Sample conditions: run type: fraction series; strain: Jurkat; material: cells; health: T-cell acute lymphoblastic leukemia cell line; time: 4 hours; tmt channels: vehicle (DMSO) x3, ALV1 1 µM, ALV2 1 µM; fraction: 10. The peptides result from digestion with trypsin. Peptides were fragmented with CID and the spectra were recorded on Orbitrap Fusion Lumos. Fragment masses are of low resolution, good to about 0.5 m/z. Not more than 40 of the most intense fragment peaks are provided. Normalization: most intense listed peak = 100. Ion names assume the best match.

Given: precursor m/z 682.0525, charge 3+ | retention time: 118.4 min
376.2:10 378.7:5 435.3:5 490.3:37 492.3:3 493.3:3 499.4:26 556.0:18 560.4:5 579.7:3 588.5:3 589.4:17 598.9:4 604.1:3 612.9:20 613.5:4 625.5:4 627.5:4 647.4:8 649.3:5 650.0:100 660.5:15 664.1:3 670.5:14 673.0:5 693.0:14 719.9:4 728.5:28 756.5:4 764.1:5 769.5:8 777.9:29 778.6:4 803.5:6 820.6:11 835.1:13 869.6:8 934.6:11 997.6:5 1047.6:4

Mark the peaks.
{"y1": 376.2, "y3": 589.4, "y4": 660.5, "y5": 820.6, "y6": 934.6, "y7": 1047.6, "y8++": 588.5, "b3": 627.5, "b4": 756.5, "b5": 869.6, "b5++": 435.3, "b6": 997.6, "b6++": 499.4, "b7++": 556.0, "b8++": 612.9, "b9++": 693.0, "y5-NH3": 803.5, "y2 or b2": 490.3, "b10++ or a4": 728.5, "y11++ or b11++": 777.9}

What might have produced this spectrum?
[TMT6plex]-FLHEIQLNC[Carbamidomethyl]AVNK[TMT6plex] (0.99)